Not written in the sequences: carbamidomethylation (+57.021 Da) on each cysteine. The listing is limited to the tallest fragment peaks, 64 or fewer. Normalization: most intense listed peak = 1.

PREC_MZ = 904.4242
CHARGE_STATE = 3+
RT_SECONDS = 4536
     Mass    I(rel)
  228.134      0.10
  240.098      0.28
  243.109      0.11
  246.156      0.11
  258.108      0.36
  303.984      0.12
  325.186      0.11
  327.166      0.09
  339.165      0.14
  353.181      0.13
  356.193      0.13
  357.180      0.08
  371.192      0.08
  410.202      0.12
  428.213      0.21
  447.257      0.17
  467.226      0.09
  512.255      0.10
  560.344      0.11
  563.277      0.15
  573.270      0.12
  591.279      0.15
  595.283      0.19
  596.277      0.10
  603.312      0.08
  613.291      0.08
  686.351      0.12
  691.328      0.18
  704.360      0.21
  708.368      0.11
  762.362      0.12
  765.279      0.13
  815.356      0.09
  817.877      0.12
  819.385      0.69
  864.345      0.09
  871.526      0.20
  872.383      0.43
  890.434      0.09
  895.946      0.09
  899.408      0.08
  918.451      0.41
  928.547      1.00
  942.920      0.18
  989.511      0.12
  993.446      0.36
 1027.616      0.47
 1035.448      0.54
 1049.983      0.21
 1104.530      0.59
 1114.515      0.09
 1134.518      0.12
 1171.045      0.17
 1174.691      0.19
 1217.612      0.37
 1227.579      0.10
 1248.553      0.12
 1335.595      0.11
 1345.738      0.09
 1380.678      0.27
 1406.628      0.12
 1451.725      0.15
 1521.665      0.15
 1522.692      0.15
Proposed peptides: {"EQINQLTSYIDASNVYGSSEHEAR": "99%"}
Precursor error: +1.4 ppm | Matched intensity: 38% | Bonds covered: 17 of 23 | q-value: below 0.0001 | Measured neutral mass: 2710.251 Da | Order not fixed by the main ion series: E1-Q2, N4-Q5, S18-E20, H21-E22, A23-R24
Peaks accounted for:
y(2)	246.156
y(4)	512.255
y(7)	815.356
y(8)	872.383
y(9)	1035.448
y(10)	1134.518
y(11)	1248.553
y(12)	1335.595
y(13)	1406.628
y(14)	1521.665
y(15)++	817.877
y(16)++	899.408
y(17)++	942.920
y(18)++	993.446
y(19)++	1049.983
y(21)++	1171.045
y(22)++	1227.579
b(2)	258.108
b(3)	371.192
b(5)	613.291
b(2)-H2O	240.098
b(3)-H2O	353.181
b(4)-H2O	467.226
b(5)-H2O	595.283
b(5)-NH3	596.277
b(6)-H2O	708.368
int. QIN	356.193

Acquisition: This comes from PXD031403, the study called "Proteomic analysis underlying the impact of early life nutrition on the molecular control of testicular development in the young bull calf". The sample derives from Bos taurus. The proteins were cleaved with trypsin. The peptide ions were fragmented by HCD; the mass spectrometer was Q Exactive.